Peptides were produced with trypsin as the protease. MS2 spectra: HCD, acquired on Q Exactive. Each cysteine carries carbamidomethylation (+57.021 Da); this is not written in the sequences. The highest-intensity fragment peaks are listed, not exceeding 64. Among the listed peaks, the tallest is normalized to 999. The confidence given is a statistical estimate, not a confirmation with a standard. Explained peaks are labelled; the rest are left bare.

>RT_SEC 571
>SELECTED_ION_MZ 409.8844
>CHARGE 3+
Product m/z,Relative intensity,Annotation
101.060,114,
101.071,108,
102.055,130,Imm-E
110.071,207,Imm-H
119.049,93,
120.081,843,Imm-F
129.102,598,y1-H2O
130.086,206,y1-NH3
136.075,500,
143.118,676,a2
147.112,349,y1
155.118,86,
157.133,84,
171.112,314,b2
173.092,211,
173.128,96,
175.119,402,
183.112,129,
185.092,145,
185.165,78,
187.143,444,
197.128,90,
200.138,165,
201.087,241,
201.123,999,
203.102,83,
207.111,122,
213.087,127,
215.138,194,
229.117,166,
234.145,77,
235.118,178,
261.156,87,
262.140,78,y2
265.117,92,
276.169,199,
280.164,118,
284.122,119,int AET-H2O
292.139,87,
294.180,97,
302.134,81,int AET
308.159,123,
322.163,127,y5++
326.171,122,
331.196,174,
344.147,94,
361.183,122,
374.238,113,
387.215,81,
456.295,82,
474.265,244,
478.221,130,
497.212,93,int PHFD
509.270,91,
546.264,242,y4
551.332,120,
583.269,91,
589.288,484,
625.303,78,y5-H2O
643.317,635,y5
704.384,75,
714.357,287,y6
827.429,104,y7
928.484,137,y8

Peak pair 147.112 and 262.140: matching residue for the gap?
The two peaks differ by 115.028; this matches aspartate (D), residue mass 115.027.

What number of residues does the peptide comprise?
11 amino acid residues.

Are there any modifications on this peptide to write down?
No, none.

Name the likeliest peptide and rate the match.
VAETLAPHFDK
Confidence: 99%